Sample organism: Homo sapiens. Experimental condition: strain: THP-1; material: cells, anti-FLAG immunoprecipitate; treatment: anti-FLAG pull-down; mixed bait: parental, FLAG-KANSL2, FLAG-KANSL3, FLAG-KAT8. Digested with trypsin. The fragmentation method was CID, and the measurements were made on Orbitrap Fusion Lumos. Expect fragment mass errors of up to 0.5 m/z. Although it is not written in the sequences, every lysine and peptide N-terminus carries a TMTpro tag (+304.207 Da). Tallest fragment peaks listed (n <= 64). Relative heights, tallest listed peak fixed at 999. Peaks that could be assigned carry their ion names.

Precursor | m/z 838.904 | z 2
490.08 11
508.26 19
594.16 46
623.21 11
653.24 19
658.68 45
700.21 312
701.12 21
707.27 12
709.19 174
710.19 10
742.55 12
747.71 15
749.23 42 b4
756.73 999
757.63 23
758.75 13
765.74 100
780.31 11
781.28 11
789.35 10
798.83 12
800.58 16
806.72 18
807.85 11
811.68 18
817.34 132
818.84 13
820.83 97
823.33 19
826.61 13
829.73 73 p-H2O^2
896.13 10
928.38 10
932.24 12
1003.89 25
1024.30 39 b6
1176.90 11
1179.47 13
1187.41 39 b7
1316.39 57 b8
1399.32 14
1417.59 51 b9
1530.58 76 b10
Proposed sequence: SDLEM(+15.99)QYETLQ (good)
PTMs: oxidation on M5
Molecular formula: C65[13C]7H114N14[15N]2O27S
Explained intensity: 14%
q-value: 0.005
Protein match: Keratin, type I cytoskeletal 9 (KRT9, P35527)
Residues: 272-282
Species: Homo sapiens
Observed mass: 1675.793 Da
Peptide ends: one end was not made by the enzyme
Order not shown by the fragments: S1-E4, M5-Q6